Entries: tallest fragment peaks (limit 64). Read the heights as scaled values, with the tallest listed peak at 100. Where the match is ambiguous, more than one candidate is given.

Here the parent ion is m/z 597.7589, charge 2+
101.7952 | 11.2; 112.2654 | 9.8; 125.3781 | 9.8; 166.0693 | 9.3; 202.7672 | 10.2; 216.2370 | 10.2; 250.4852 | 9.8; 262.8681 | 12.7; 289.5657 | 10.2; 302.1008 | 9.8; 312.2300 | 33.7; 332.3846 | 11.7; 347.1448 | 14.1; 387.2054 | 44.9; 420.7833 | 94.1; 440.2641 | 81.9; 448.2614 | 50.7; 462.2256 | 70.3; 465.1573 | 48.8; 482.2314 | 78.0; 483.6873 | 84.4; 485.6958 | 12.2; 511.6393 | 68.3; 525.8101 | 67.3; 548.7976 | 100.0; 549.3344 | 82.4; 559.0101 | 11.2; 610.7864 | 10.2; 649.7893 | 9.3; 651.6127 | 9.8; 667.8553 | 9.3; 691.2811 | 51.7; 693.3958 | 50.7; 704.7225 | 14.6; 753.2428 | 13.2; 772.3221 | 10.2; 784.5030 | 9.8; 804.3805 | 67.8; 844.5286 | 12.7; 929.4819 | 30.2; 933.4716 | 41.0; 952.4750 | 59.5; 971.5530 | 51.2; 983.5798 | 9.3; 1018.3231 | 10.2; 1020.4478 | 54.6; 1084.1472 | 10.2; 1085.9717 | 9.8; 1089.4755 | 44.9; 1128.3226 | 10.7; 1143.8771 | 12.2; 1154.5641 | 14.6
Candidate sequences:
1. SSSEIY(ph)GLMK 90%
PTMs: phosphorylation on Y6; Chemical formula: C48H80N11O20PS; Calculated monoisotopic mass: 1193.5039 Da; Error: -0.6 ppm; Backbone bonds with an ion: 4 of 9; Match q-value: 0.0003; Neutral mass: 1193.503 Da
Ions assigned:
  448.26 y4
  691.28 y5
  804.38 y6
  1020.45 y8
  1089.48 y9-H2O

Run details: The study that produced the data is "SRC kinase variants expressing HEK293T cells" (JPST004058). The sample was taken from Homo sapiens. Experimental condition: strain: HEK293T; material: cell lysate; extract: TiO2 phosphopeptide enrichment. Digestion of the proteins employed trypsin.